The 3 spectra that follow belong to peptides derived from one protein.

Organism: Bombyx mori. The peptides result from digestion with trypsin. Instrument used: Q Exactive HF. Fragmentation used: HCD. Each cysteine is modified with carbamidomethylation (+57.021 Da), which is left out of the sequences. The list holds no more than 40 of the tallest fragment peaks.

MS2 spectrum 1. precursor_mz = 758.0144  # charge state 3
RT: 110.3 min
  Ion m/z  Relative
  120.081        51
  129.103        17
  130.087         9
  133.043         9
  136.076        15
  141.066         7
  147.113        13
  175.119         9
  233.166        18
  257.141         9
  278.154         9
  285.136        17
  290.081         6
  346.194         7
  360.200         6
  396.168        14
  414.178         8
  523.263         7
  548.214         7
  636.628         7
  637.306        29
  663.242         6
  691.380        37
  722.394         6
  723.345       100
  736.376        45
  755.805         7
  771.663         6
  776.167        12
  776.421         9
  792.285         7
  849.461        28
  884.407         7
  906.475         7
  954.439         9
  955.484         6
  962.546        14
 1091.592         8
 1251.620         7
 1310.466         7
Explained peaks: [(175.119, "y1 +R"), (360.200, "y3 +AN"), (523.263, "y4 +Y"), (637.306, "y5 +N"), (736.376, "y6 +V"), (849.461, "y7 +I"), (962.546, "y8 +L"), (1091.592, "y9 +E"), (1251.620, "y10 +C"), (548.214, "b5"), (663.242, "b6 +D"), (792.285, "b7 +E"), (1310.466, "b11"), (133.043, "a1"), (136.076, "immonium Y")]
Putative IDs:
#1 CTTNADETQCELIVNYANR: 0.99

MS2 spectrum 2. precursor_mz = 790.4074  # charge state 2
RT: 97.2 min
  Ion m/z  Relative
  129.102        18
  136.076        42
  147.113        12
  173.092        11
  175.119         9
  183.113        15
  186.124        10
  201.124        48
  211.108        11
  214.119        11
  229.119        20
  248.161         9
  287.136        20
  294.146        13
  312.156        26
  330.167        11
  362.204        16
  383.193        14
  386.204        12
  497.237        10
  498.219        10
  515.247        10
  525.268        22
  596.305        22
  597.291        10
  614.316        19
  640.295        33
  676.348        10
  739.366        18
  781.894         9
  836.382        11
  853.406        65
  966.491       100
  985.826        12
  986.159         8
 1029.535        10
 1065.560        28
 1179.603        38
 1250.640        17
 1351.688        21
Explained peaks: [(147.113, "y1 +K"), (248.161, "y2 +T"), (362.204, "y3 +N"), (525.268, "y4 +Y"), (640.295, "y5 +D"), (739.366, "y6 +V"), (853.406, "y7 +N"), (966.491, "y8 +I"), (1065.560, "y9 +V"), (1179.603, "y10 +N"), (1250.640, "y11 +A"), (1351.688, "y12 +T"), (676.348, "y12++"), (229.119, "b2 +EV"), (330.167, "b3 +T"), (515.247, "b5 +AN"), (614.316, "b6 +V"), (129.102, "y1-H2O"), (836.382, "y7-NH3"), (211.108, "b2-H2O"), (312.156, "b3-H2O"), (383.193, "b4-H2O"), (497.237, "b5-H2O"), (498.219, "b5-NH3"), (596.305, "b6-H2O"), (597.291, "b6-NH3"), (201.124, "a2"), (781.894, "precursor-NH3++"), (173.092, "int(TA)"), (186.124, "int(NV-CO)"), (214.119, "int(NV)"), (287.136, "int(TAN)"), (386.204, "int(VTAN)"), (136.076, "immonium Y")]
Putative IDs:
#1 EVTANVINVDYNTK: 0.99

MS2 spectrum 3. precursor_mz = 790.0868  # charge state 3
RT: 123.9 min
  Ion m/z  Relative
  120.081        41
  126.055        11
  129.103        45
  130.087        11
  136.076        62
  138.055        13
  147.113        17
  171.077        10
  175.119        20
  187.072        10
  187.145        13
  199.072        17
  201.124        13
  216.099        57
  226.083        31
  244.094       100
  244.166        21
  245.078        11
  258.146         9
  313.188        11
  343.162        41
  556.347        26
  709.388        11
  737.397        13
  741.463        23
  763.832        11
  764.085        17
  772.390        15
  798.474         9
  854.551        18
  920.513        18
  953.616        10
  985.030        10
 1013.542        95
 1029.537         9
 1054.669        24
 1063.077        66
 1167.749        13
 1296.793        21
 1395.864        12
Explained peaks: [(147.113, "y1 +K"), (244.166, "y2 +P"), (556.347, "y5 +PSK"), (741.463, "y7 +GK"), (854.551, "y8 +L"), (953.616, "y9 +V"), (1054.669, "y10 +T"), (1167.749, "y11 +I"), (1296.793, "y12 +E"), (1395.864, "y13 +V"), (798.474, "y15++ +AE"), (920.513, "y17++ +DE"), (985.030, "y18++ +E"), (1013.542, "y19++ +G"), (1063.077, "y20++ +V"), (244.094, "b2 +NE"), (343.162, "b3 +V"), (129.103, "y1-H2O"), (130.087, "y1-NH3"), (226.083, "b2-H2O"), (216.099, "a2"), (187.072, "int(GE)"), (201.124, "int(TV)"), (245.078, "int(ED)"), (313.188, "int(KPS)")]
Putative IDs:
#1 NEVGEDEAEVEITVLGKPSKPK: 0.99

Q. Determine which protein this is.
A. Hemolin (A0A8R2M820).